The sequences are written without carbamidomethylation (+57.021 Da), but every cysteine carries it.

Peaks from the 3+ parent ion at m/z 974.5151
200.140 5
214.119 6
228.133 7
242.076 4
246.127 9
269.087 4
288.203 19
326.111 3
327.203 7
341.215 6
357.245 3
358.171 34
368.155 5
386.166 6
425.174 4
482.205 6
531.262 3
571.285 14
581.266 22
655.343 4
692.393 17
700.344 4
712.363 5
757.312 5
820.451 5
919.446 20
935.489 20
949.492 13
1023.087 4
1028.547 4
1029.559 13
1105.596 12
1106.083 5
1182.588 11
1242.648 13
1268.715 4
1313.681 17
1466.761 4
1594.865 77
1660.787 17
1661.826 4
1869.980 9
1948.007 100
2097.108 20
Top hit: GDGGVGGVIINISSTPAIAGHVEGAPYTLAK [probable, 90%]
Mods: none
Calculated monoisotopic mass: 2920.5294 Da
Mass error: -2.0 ppm
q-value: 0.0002
Source protein: 3-oxoacyl-(Acyl-carrier-protein) reductase (fabG1, A0A060HN26)
Protein's organism: Nitrososphaera viennensis
Assignments: 200.140 = y2-H2O; 214.119 = internal GGV; 228.133 = internal IN; 269.087 = b4-H2O; 327.203 = internal GGVI; 358.171 = a5; 368.155 = b5-H2O; 386.166 = b5; 425.174 = b6-H2O; 482.205 = b7-H2O; 581.266 = b8-H2O; 692.393 = y6; 712.363 = b9; 820.451 = y8; 935.489 = y19²⁺; 949.492 = y9; 1105.596 = y22²⁺; 1242.648 = y12; 1268.715 = y26²⁺; 1313.681 = y13; 1594.865 = y16; 1869.980 = y19; 2097.108 = y21

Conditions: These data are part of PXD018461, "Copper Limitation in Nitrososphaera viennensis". The material is from Nitrososphaera viennensis EN76. Sample details: strain: EN76; material: cells; treatment: copper limitation (TETA chelator); time: 13 days; extract: TRIzol protein extract. Enzyme: trypsin. The experiment used Q Exactive Plus as its mass spectrometer. Fragment m/z values are singly charged equivalents where a charge could be assigned, and as recorded otherwise.